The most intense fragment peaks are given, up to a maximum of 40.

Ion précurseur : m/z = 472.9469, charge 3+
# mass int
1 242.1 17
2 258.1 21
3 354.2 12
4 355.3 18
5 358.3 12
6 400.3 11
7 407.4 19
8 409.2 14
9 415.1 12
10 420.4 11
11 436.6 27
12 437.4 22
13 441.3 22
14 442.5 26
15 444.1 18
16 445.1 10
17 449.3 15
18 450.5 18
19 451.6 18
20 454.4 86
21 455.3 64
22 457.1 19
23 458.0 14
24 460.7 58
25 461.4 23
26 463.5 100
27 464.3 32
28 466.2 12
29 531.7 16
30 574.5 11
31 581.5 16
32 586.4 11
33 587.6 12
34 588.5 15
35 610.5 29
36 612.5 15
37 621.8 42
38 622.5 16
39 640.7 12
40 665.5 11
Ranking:
1. SSTR(+10)K(+8)EELLISK(+8), probability 99%
Theoretical neutral mass: 1415.8194 Da
Precursor mass error: -0.4 ppm
Share of listed intensity explained: 15%
Bonds covered: 7 of 11
Source protein: Transcription termination factor Rho (rho, A0A0H3KHZ8)
Protein's organism: Staphylococcus aureus
Precursor neutral mass: 1415.819 Da
Annotation: y2 at 242.1, b6 2+ at 354.2, y3 at 355.3, y7 2+ at 420.4, y5 at 581.5, b10 2+ at 588.5, y10 2+ at 621.8, y11 2+ at 665.5

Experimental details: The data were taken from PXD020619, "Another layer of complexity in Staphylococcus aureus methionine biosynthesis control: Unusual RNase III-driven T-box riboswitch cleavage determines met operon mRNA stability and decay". The analysed material came from Staphylococcus aureus subsp. aureus str. Newman. Proteins were proteolysed with trypsin. Fragmentation type: CID. Low-resolution MS/MS; allow 0.5 m/z on fragment masses.